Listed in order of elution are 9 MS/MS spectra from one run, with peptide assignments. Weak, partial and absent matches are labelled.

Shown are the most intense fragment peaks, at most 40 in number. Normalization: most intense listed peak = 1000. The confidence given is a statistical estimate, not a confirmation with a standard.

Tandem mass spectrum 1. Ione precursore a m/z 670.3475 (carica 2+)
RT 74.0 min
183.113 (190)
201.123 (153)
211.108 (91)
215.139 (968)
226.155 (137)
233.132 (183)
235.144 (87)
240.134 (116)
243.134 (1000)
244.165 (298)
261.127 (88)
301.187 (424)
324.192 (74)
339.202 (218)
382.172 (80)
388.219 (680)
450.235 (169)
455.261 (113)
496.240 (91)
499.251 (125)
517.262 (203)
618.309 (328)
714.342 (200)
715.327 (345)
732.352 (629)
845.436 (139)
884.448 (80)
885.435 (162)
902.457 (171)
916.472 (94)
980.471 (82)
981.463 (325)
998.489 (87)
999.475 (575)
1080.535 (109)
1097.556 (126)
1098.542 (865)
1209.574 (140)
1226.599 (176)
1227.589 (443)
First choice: not identified
Observed mass: 1338.680 Da

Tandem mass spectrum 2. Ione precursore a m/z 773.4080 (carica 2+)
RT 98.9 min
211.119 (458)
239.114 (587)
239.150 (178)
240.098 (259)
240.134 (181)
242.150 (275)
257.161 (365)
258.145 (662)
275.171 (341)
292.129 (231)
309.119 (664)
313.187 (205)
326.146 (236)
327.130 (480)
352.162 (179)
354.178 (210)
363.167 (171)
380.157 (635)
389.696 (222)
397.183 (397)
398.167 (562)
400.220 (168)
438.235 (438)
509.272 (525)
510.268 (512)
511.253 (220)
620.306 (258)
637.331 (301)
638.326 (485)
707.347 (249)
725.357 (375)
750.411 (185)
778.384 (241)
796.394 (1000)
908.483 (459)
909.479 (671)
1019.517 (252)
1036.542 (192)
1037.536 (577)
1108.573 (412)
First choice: QQS[-18.0106]ALQSAIQAYQK
Confidence in the match: 70%
Next best: QQSALQS[-18.0106]AIQAYQK (10%)
Too few site-determining ions to place the modification firmly.
Observed mass: 1544.801 Da
Ions assigned (top candidate):
275.171  y2+
438.235  y3+
509.272  y4+
637.331  y5+
750.411  y6+
908.483  y8+
1036.542  y9+
326.146  b3+
397.183  b4+
510.268  b5+
638.326  b6+
725.357  b7+
796.394  b8+
909.479  b9+
1037.536  b10+
1108.573  b11+
257.161  y2-H2O+
258.145  y2-NH3+
239.114  b2-H2O+
240.098  b2-NH3+
309.119  b3-NH3+
380.157  b4-NH3+
707.347  b7-H2O+
778.384  b8-H2O+
242.150  int. LQ
292.129  int. YQ
313.187  int. ALQ
363.167  int. QAY
400.220  int. ALQS

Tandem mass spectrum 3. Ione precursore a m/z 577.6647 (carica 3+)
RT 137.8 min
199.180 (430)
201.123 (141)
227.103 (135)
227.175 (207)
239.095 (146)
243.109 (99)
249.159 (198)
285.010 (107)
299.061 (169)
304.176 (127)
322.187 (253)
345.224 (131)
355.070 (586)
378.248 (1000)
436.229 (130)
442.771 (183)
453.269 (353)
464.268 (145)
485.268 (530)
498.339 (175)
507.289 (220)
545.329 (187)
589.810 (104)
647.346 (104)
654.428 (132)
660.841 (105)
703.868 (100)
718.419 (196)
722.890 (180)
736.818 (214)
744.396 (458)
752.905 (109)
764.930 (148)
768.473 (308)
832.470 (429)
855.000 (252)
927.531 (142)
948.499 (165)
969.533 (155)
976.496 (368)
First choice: LIALIGDEETRPLIR and a sodium ion in place of a proton (+21.982 Da), position not fixed by the fragments
Confidence in the match: 90%
Protein match: Uncharacterized protein (CT2046, Q8KAV5)
Observed mass: 1729.972 Da
Ions assigned:
498.339  y4+
378.248  y6++
442.771  y7++
507.289  y8++
660.841  y11++
752.905  y13++
227.175  b2+
718.419  b7+
976.496  b9+
744.396  y13-NH3++
199.180  a2+
948.499  a9+

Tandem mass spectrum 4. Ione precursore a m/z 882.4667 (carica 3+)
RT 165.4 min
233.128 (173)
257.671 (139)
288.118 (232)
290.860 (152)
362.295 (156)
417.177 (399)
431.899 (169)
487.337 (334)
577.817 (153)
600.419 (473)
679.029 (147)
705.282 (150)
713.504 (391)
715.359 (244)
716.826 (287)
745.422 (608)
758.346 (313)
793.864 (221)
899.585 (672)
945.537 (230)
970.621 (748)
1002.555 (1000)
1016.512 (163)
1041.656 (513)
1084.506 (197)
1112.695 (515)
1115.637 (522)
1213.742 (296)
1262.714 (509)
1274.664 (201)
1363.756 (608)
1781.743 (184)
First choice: PGFDVYRPADANETAAAWLLALKR
Confidence in the match: 90%
Calculated monoisotopic mass: 2644.3762 Da
Precursor mass error: +0.8 ppm
Backbone bonds with an ion: 10 of 23
Protein match: Transketolase (tkt, Q8KBB9)
Observed mass: 2644.378 Da
Ions assigned:
487.337  y4+
600.419  y5+
713.504  y6+
899.585  y7+
970.621  y8+
1041.656  y9+
1112.695  y10+
1213.742  y11+
1274.664  y23++
417.177  b4+
716.826  b13++
758.346  b14-H2O++
793.864  b15-H2O++

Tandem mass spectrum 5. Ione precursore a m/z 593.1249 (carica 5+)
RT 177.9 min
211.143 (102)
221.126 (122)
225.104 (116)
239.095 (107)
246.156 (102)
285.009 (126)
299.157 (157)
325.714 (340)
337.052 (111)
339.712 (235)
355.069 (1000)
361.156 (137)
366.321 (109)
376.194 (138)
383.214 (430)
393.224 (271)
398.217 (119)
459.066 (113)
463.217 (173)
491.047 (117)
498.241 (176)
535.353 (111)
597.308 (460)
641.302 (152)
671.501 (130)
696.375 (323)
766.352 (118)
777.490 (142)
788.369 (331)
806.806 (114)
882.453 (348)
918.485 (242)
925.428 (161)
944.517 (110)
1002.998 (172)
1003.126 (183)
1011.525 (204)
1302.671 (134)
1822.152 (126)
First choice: LEKPLPVYGQGLNVRDWLWVVDHAR selected as M+1
Confidence in the match: 90%
Calculated monoisotopic mass: 2959.5821 Da
Backbone bonds with an ion: 9 of 24
Protein match: dTDP-glucose 4,6-dehydratase (rfbB, Q8KFL8)
Observed mass: 2960.588 Da (M+1 peak)
Ions assigned:
246.156  y2+
383.214  y3+
498.241  y4+
597.308  y5+
299.157  y5++
696.375  y6+
882.453  y7+
918.485  y15++
339.712  b6++
777.490  b7+

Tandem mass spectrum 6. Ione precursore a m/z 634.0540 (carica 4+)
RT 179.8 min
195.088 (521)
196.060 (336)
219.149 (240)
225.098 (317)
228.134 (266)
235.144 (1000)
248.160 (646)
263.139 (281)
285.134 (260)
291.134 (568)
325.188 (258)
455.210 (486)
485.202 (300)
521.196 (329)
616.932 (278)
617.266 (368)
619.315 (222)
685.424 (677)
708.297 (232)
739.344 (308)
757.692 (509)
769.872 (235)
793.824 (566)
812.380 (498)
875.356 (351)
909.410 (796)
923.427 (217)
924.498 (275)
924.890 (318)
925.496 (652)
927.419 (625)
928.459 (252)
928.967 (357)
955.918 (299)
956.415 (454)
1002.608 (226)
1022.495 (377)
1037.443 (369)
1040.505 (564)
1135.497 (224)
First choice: VYGDENPLDIFFREDPINITK with a calcium ion in place of two protons (+37.947 Da); the site is not settled
Confidence in the match: 40%
Observed mass: 2532.187 Da
Ions assigned:
248.160  y2+
685.424  y6+
928.459  y15++
619.315  y15+++
757.692  y19+++
263.139  b2+
924.890  b15++
235.144  a2+
325.188  int. NPL
455.210  int. EDPI
928.967  y15++ isotope

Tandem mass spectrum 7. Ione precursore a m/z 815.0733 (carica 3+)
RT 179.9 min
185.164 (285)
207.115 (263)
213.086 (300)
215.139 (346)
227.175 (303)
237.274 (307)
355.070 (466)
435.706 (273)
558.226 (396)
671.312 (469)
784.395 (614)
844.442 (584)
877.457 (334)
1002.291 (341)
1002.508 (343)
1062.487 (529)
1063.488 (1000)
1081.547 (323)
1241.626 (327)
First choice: RNGDDIIYDLSVGFPDLVM[+15.9949]GTK selected as M+2
Confidence in the match: 60%
Observed mass: 2442.198 Da (M+2 peak)
Ions assigned:
558.226  b5+
671.312  b6+
784.395  b7+
1062.487  b9+
1063.488  b9+ isotope

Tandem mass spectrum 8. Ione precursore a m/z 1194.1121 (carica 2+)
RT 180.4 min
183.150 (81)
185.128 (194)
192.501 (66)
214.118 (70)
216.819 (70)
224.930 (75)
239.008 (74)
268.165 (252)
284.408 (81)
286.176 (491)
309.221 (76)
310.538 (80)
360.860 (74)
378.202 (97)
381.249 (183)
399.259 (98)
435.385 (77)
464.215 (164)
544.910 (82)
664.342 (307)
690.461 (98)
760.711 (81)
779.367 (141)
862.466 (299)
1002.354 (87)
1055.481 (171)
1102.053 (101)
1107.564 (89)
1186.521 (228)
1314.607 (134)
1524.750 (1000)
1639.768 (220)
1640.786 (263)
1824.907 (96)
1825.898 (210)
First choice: ALTLYGKDPLKMFEDVFNER selected as M+1
Confidence in the match: 99%
Calculated monoisotopic mass: 2385.2039 Da
Backbone bonds with an ion: 11 of 19
Protein match: Heat shock protein, Hsp20 family (CT1970, Q8KB28)
Observed mass: 2386.210 Da (M+1 peak)
Ions assigned:
664.342  y5+
779.367  y6+
1055.481  y8+
1186.521  y9+
1314.607  y10+
1524.750  y12+
1639.768  y13+
1824.907  y15+
185.128  b2+
286.176  b3+
399.259  b4+
862.466  b8+
268.165  b3-H2O+
381.249  b4-H2O+
378.202  int. TLY
464.215  int. YGKD
1640.786  y13+ isotope
1825.898  y15+ isotope

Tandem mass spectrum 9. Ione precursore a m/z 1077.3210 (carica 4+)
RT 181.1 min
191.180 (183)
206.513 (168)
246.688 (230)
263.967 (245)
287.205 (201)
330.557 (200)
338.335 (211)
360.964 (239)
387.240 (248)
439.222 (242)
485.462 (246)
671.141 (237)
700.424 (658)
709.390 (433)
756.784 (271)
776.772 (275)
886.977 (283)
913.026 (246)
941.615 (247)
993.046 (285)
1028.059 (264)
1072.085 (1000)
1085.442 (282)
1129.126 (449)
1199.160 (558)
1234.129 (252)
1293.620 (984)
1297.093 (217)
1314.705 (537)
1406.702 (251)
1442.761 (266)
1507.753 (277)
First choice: LKGPNRPVVPEQDRADVLSALASVDAVTLFDDDTPETLIK selected as M+1
Confidence in the match: 60%
Observed mass: 4305.255 Da (M+1 peak)
Ions assigned:
700.424  y6+
1293.620  y11+
1406.702  y12+
1507.753  y13+
886.977  b16++
993.046  b18++
1072.085  b20++
1314.705  b25++
1028.059  b19-NH3++

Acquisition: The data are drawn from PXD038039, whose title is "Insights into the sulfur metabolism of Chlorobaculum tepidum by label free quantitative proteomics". The biological material was derived from Chlorobaculum tepidum TLS. Conditions of this sample: material: whole cell lysate; time: 40 hours post incubation. Proteins were cut into peptides with trypsin. Precursors were fragmented using HCD.